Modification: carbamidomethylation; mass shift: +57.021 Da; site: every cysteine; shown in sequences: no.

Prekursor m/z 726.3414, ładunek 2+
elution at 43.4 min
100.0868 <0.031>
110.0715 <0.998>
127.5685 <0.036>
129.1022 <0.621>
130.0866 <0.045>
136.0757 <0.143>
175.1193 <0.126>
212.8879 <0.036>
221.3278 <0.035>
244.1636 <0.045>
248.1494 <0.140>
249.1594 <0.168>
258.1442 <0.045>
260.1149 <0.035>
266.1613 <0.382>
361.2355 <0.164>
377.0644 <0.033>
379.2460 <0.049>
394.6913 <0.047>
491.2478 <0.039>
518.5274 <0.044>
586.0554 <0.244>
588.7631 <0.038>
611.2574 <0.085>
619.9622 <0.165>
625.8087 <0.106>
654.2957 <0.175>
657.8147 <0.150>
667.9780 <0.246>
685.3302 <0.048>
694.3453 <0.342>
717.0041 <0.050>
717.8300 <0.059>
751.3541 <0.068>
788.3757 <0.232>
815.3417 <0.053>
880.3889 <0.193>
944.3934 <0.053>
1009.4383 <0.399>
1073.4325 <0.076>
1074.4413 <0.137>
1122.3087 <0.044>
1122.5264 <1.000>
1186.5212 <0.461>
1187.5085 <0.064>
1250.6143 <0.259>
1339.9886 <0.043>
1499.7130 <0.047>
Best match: HKLEEYAQM[+15.9949]MR
Estimated confidence: 0.55
Alternative assignments: HKLEEYAQMM[+15.9949]R (confidence 0.45)
Protein: UspA domain-containing protein (MEDL_14608, A0A8S3QYF4); Residues: 82-92; Organism: Mytilus edulis; Measured neutral mass: 1450.668 Da
Interpreted peaks for the first candidate: 110.0715 is imm H, 136.0757 is imm Y, 175.1193 is y(1), 248.1494 is b(2)-H2O, 266.1613 is b(2), 361.2355 is b(3)-H2O, 379.2460 is b(3), 491.2478 is b(8)-H2O++, 625.8087 is y(10)-CH4SO++, 657.8147 is y(10)++, 694.3453 is precursor-CH4SO++, 717.8300 is precursor-NH3++, 751.3541 is y(6)-CH4SO, 815.3417 is y(6), 944.3934 is y(7), 1009.4383 is y(8)-CH4SO, 1073.4325 is y(8), 1122.5264 is y(9)-CH4SO, 1186.5212 is y(9), 1250.6143 is y(10)-CH4SO

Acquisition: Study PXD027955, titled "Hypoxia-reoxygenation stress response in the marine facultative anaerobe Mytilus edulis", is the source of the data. Species sampled: Mytilus edulis. Conditions of this sample: material: digestive gland mitochondria; extract: phosphoprotein enrichment; treatment: hypoxia-reoxygenation (10 min anoxia, 15 min reoxygenation). The protein sample was treated with trypsin for digestion. Acquired on Q Exactive.